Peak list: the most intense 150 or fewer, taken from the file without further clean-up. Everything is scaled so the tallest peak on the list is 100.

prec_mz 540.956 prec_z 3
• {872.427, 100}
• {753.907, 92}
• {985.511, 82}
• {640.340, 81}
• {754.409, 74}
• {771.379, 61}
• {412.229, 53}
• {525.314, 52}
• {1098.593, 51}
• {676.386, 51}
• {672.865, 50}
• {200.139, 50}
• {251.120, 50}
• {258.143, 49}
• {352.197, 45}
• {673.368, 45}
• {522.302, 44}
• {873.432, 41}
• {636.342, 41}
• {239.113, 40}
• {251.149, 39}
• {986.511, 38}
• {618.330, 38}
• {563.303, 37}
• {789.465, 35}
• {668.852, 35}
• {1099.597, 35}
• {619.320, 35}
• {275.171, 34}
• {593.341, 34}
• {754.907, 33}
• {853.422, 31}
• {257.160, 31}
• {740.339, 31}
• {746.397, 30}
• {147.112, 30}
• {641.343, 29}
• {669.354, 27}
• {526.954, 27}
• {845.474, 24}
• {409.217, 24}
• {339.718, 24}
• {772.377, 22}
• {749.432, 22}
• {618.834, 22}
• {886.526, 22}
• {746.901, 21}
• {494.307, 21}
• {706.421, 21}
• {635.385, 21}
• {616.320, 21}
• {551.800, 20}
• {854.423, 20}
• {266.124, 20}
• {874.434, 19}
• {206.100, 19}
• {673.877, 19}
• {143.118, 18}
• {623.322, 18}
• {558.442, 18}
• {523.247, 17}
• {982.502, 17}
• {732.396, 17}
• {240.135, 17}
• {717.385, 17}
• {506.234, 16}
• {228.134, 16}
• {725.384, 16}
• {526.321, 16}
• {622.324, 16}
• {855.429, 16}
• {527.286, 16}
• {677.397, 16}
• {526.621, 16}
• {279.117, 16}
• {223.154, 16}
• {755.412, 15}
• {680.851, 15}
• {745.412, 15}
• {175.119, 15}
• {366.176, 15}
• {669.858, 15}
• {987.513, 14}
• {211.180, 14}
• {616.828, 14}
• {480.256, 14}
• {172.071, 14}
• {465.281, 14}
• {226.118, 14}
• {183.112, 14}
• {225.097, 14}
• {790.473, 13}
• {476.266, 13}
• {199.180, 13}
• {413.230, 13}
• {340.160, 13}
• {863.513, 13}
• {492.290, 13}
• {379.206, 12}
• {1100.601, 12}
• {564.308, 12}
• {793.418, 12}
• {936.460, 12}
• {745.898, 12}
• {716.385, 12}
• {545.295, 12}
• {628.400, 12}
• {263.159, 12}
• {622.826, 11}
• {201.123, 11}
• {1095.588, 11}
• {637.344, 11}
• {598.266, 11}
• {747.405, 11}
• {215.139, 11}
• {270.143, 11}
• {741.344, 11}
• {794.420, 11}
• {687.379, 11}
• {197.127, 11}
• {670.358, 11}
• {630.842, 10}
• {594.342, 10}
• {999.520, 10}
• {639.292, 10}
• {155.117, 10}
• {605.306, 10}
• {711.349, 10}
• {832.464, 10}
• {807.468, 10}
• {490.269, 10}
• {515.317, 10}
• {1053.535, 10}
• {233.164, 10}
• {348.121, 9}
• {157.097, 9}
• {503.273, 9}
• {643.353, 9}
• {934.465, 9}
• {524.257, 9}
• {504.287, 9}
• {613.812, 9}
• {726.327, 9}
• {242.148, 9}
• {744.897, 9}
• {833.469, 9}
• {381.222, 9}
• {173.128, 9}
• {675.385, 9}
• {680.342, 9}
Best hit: [+43.0058]-AGLTHIITMDLHQK
Estimated probability: 60%
Could also be: [+43.0058]-AGLTHLITMDLHQK, probability 35%
Observed mass: 1619.846 Da
Assignments under the best match: 147.112 = y1; 172.071 = b2; 257.160 = a3; 258.143 = y2-NH3; 263.159 = y4^2; 275.171 = y2; 348.121 = internal TMD; 352.197 = internal LTH; 366.176 = internal DLH; 379.206 = internal LHQ; 409.217 = internal GLTH; 412.229 = y3; 413.230 = y3 iso1; 465.281 = internal LTHI; 525.314 = y4; 526.321 = y4 iso1; 618.330 = y10^2; 618.834 = y10^2 iso1; 622.324 = y5-H2O; 636.342 = b6; 637.344 = b6 iso1; 640.340 = y5; 641.343 = y5 iso1; 668.852 = y11^2; 669.354 = y11^2 iso1; 669.858 = y11^2 iso2; 670.358 = y11^2 iso3; 716.385 = y12-H2O^2; 744.897 = y13-H2O^2; 749.432 = b7; 753.907 = y13^2; 754.409 = y13^2 iso1; 754.907 = y13^2 iso2; 755.412 = y13^2 iso3; 771.379 = y6; 772.377 = y6 iso1; 832.464 = b8-H2O; 833.469 = b8-H2O iso1; 872.427 = y7; 873.432 = y7 iso1; 874.434 = y7 iso2; 985.511 = y8; 986.511 = y8 iso1; 987.513 = y8 iso2; 1098.593 = y9; 1099.597 = y9 iso1; 1100.601 = y9 iso2

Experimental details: Sample: Homo sapiens. Conditions of this sample: strain: NB4; material: cells; medium: RPMI-1640; method: label-free nanoLC-MS/MS, Q Exactive, Top10 HCD. The peptides result from digestion with trypsin. Ion dissociation was performed by HCD.